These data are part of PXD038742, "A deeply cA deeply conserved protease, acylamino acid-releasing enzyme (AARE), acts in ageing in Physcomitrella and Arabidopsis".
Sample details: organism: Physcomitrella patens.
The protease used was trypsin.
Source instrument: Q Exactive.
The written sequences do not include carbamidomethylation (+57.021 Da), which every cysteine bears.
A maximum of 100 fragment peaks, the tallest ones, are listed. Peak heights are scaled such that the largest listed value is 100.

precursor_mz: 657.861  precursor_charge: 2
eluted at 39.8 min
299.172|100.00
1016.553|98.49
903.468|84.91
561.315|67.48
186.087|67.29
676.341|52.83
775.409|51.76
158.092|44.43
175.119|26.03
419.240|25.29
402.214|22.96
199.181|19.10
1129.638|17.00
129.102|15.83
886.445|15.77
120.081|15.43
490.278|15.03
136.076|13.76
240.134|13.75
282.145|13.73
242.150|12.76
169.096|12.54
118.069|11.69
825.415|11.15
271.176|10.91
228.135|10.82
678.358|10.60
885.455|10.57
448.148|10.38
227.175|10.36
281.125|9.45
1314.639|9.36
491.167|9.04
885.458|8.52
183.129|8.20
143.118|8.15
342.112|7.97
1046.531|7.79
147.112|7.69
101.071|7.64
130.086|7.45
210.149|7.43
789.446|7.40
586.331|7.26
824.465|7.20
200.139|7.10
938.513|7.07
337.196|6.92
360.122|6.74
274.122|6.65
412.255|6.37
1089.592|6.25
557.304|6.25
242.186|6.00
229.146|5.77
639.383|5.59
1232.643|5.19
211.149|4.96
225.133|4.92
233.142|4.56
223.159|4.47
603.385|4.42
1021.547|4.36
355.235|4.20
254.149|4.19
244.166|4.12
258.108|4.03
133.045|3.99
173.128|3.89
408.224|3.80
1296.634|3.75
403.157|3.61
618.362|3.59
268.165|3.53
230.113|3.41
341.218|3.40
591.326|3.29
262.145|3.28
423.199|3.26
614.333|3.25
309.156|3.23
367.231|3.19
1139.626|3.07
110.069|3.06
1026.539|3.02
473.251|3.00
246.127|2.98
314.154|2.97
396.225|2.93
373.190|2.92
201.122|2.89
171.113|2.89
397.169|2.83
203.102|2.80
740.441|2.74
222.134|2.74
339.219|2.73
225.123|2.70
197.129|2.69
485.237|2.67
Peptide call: NAIIQVDAAPFR 0.99
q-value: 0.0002; Observed mass: 1313.707 Da; Residues the ladder does not order: N1-A2, P10-F11
Peak identities: 101.07 -> imm Q | 120.08 -> imm F | 158.09 -> a2 | 169.10 -> int AP | 175.12 -> y1 | 186.09 -> b2 | 199.18 -> int II-CO | 200.14 -> int QV-CO | 227.18 -> int II | 228.14 -> int QV | 240.13 -> int AAP | 242.15 -> int IQ | 258.11 -> int DAA | 271.18 -> a3 | 282.15 -> b3-NH3 | 299.17 -> b3 | 341.22 -> int IQV | 355.24 -> int IIQ | 402.21 -> y3-NH3 | 412.26 -> b4 | 419.24 -> y3 | 473.25 -> y4-NH3 | 490.28 -> y4 | 561.32 -> y5 | 639.38 -> b6 | 676.34 -> y6 | 775.41 -> y7 | 885.46 -> y8-H2O | 886.45 -> y8-NH3 | 903.47 -> y8 | 1016.55 -> y9 | 1129.64 -> y10